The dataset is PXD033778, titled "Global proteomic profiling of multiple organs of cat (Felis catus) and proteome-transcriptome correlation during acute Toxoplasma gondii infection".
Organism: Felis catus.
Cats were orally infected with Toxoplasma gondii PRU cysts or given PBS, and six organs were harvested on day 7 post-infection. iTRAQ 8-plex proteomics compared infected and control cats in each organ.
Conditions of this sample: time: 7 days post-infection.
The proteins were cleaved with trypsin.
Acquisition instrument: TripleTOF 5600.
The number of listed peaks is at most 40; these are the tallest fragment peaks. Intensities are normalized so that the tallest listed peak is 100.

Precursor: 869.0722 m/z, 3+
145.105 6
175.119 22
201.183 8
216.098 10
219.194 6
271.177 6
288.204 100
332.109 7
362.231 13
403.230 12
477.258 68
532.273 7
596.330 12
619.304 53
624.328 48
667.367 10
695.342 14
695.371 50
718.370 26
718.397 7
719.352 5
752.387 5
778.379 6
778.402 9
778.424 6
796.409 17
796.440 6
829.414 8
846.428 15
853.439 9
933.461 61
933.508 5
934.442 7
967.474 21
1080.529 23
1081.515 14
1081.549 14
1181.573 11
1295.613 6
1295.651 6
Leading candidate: (itraq8)-GDFATGNNNDNTFSQVSEDLR - 0.99
Molecular formula: C101[13C]7H165N32[15N]O42
Monoisotopic mass: 2604.1995 Da
Cleavages seen: 19 of 20
Protein: Fibrinogen alpha chain (FGA, A0ABI7Z0H7)
Residues: 115-135
Precursor neutral mass: 2604.195 Da
Order not fixed by the main ion series: N9-D10
Fragment ions:
  175.119 y1 +R
  288.204 y2 +L
  403.230 y3 +D
  532.273 y4 +E
  619.304 y5 +S
  718.370 y6 +V
  846.428 y7 +Q
  933.461 y8 +S
  1080.529 y9 +F
  1181.573 y10 +T
  1295.613 y11 +N
  362.231 b1 +(itraq8)-G
  477.258 b2 +D
  624.328 b3 +F
  695.371 b4 +A
  796.409 b5 +T
  853.439 b6 +G
  967.474 b7 +N
  1081.515 b8 +N
  271.177 y2-NH3
  829.414 y7-NH3
  778.402 b5-H2O
  596.330 a3
  667.367 a4
  216.098 internal NT
  332.109 internal SED